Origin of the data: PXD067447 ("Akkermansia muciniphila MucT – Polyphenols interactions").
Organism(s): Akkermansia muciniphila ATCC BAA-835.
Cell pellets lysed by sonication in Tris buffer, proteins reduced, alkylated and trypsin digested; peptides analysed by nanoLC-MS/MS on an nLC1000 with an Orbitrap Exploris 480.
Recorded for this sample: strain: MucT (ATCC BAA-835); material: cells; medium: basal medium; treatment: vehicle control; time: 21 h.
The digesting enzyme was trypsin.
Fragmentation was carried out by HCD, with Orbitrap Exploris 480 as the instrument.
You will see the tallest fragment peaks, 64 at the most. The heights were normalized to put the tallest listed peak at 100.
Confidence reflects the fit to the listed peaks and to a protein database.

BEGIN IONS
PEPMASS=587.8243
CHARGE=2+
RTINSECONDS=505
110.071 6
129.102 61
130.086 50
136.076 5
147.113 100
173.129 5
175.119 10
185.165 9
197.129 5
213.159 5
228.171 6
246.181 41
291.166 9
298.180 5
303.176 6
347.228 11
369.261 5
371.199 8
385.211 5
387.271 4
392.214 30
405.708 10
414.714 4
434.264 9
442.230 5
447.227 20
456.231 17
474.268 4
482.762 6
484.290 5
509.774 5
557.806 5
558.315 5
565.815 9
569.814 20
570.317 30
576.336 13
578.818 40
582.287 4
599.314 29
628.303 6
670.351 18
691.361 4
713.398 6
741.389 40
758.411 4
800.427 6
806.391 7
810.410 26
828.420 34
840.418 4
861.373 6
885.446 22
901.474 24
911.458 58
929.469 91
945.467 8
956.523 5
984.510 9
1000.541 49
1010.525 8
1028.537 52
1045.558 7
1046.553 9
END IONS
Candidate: IVRDDAASTVK
Chance of being right: 0.99
Other contenders: none found
PTMs: none; Calculated monoisotopic mass: 1173.6354 Da; Bond coverage: 9 of 10; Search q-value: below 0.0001; Source protein: Putative sigma E regulatory protein, MucB/RseB (Amuc_1499, B2UL48); Residues: 141-151; Organism: Akkermansia muciniphila
Assigned peaks:
147.113 → y1
929.469 → b9
129.102 → y1-H2O
911.458 → b9-H2O
1028.537 → b10
130.086 → y1-NH3
1000.541 → a10
246.181 → y2
741.389 → b7
578.818 → precursor-H2O++
828.420 → b8
599.314 → b5
810.410 → b8-H2O
901.474 → a9
670.351 → b6
456.231 → b9-H2O++
576.336 → y6
347.228 → y3
405.708 → b8-H2O++
185.165 → a2
434.264 → y4
371.199 → b7++
945.467 → y9-NH3
1010.525 → b10-H2O
806.391 → y8
713.398 → a7
800.427 → a8
228.171 → y2-H2O
369.261 → b3
484.290 → b4
213.159 → b2
691.361 → y7
582.287 → b5-NH3
414.714 → b8++